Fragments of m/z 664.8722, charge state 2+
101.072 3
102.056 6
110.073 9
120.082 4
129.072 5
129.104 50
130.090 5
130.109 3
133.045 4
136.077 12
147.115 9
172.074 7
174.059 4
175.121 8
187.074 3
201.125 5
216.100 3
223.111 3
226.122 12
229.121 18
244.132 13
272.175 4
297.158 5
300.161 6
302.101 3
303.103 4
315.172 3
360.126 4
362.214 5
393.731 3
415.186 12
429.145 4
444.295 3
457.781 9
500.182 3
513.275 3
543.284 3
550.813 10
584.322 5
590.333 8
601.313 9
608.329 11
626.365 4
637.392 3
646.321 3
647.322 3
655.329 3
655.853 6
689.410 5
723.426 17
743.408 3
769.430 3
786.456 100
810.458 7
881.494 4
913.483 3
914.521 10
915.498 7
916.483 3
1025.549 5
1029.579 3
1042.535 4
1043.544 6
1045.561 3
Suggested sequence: IDADKPVSSQLR
Estimated probability: 99%
Runners-up: nothing close
Modifications: none; Monoisotopic mass: 1327.7096 Da; Precursor mass error: +15.2 ppm; Intensity explained: 45%; Bonds covered: 7 of 11; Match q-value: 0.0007; From protein: Cytoplasmic dynein 1 heavy chain 1 (DYNC1H1, Q14204); Location: 125-136; Precursor neutral mass: 1327.730 Da; Stretches of unproven order: P6-V7, S8-L11
Marked peaks: imm(Q) at 101.07 | y1 at 175.12 | int(DA) at 187.07 | a2 at 201.13 | int(SQ) at 216.10 | b2 at 229.12 | int(DK) at 244.13 | b3 at 300.16 | int(DAD) at 302.10 | int(ADK) at 315.17 | y7^2 at 393.73 | b4 at 415.19 | y8^2 at 457.78 | b5 at 543.28 | y10^2 at 550.81 | y5 at 590.33 | y11^2 at 608.33 | y7-NH3 at 769.43 | y7 at 786.46 | y9 at 1029.58

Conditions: The biological material was derived from Homo sapiens. Experimental condition: strain: HK-2; material: cells. The proteins had been digested by trypsin. For these measurements the instrument was Q Exactive and fragmentation was done by HCD.